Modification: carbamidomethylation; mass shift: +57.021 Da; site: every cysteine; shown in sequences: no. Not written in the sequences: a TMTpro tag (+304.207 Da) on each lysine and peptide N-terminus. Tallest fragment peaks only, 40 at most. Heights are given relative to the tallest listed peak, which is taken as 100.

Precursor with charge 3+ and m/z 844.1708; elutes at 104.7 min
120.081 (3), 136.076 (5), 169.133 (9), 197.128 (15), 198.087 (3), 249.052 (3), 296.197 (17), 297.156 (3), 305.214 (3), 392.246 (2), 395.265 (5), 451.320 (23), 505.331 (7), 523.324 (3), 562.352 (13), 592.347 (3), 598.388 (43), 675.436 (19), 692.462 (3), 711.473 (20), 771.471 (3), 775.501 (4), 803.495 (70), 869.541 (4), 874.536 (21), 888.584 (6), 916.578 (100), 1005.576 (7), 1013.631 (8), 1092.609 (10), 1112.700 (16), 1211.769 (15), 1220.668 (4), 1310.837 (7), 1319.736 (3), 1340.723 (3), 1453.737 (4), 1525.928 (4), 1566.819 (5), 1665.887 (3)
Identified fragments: y(1)+ = 451.32, y(2)+ = 598.39, y(3)+ = 711.47, y(4)+ = 874.54, y(5)+ = 1005.58, y(6)+ = 1092.61, y(7)+ = 1220.67, y(8)+ = 1319.74, b(1)+ = 392.25, b(2)+ = 505.33, b(3)+ = 562.35, b(4)+ = 675.44, b(5)+ = 803.50, b(6)+ = 916.58, b(7)+ = 1013.63, b(8)+ = 1112.70, b(9)+ = 1211.77, b(10)+ = 1310.84, b(12)+ = 1525.93, a(5)+ = 775.50, a(6)+ = 888.58, internal PV-CO = 169.13, internal PV = 197.13, internal PVV = 296.20, internal PVVV = 395.27, internal PVVVQ = 523.32, imm(F) = 120.08, imm(Y) = 136.08, intact tag = 305.21
Candidate peptides:
* SLGLQIPVVVQSMYIFK | near certain
Elemental formula: C107[13C]14H198N22[15N]4O29S
Monoisotopic mass: 2529.4890 Da
Error: +0.6 ppm
Matched intensity: 93%
Bonds covered: 16 of 16
Source protein: Phytanoyl-CoA dioxygenase domain-containing protein 1 (Phyhd1, Q5BJP9)
Species: Rattus norvegicus
Neutral mass: 2529.491 Da
Order taken from the database: none

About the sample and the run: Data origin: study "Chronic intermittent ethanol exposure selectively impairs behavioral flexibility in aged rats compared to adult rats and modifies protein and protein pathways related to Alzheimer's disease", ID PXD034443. The sample was taken from Rattus norvegicus. Sample conditions: material: hippocampus; time: aged (70 weeks old at start); tmt mix: ethanol gavage and water gavage rats; fraction: 17. Protein digestion was performed with trypsin. The spectra were recorded on Q Exactive HF.